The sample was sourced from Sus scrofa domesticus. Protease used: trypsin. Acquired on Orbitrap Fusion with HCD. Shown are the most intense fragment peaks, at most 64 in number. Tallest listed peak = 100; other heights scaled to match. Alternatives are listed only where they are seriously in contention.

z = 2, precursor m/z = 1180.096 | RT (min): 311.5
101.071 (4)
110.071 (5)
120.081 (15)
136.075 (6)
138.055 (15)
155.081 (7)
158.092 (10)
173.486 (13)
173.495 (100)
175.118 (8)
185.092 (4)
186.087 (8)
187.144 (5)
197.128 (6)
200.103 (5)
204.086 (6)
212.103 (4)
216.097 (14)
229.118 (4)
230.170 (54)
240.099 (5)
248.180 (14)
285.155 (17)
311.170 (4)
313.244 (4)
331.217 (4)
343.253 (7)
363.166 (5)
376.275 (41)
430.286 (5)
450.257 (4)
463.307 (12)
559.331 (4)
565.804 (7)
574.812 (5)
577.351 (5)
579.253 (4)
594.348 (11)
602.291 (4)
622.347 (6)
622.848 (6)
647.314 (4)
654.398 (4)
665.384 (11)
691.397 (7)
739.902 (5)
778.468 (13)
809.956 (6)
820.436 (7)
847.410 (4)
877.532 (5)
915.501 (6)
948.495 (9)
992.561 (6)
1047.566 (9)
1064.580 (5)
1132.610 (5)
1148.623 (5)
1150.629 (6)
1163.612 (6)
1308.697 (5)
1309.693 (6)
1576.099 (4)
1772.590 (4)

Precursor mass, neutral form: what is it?
2358.177 Da = 2 × (m/z − 1.00728).

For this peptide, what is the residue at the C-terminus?
The residue is lysine (K).

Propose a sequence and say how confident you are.
NAVSQFVSSMSASADVLAMSK(tmt) [99%]

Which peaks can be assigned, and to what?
[(101.071, "Q immonium"), (120.081, "F immonium"), (158.092, "a2"), (186.087, "b2"), (230.170, "whole tag"), (285.155, "b3"), (363.166, "int SQF"), (376.275, "y1"), (463.307, "y2"), (594.348, "y3"), (647.314, "b6"), (665.384, "y4"), (778.468, "y5"), (877.532, "y6"), (992.561, "y7"), (1132.610, "y9-H2O"), (1150.629, "y9"), (1308.697, "y11"), (1309.693, "y11 isotope")]

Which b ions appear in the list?
b2, b3 and b6.

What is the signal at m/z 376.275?
mz=376.275; ion=y1; description=the last residue (K), charge 1+

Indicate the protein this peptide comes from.
Ubiquinol-cytochrome c reductase, Rieske iron-sulfur polypeptide 1 (UQCRFS1, F1RNZ1), residues 156 to 176; number of other genes with the same peptide: 5.

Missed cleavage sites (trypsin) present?
Zero.